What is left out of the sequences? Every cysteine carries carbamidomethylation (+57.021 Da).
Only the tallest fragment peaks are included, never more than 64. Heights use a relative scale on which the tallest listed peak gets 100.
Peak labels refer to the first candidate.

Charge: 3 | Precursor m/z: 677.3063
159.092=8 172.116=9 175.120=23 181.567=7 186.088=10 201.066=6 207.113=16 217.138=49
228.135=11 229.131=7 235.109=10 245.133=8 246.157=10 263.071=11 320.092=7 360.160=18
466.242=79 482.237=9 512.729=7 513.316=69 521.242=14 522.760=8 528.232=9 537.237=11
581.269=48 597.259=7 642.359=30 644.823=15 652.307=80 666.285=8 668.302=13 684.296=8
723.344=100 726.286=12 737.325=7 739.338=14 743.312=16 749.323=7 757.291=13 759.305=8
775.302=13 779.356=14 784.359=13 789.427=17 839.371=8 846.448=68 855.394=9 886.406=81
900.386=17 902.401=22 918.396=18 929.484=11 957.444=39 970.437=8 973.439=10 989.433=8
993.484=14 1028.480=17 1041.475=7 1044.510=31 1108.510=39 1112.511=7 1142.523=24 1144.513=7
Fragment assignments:
| m/z | ion |
|---|---|
| 159.092 | Imm-W |
| 175.120 | y1 |
| 482.237 | y4 |
| 597.259 | y5 |
| 668.302 | y6 |
| 739.338 | y7 |
| 759.305 | b7 |
| 902.401 | y8 |
| 973.439 | y9 |
Candidates: {"WAGNSNELNAAYAADGYSR": 0.90}
Modifications: none; Formula: C87H124N26O31; Calculated monoisotopic mass: 2028.8926 Da; Backbone bonds with an ion: 8 of 18; Organism: Saccharomyces cerevisiae; Order taken from the database: W1-E7, L8-A10, G16-S18

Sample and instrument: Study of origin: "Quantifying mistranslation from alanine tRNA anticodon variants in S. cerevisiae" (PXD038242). Sample: Saccharomyces cerevisiae. Conditions of this sample: material: cells; medium: medium lacking leucine and uracil. Protease for the digest: trypsin. Spectra were recorded on Orbitrap Eclipse using HCD fragmentation.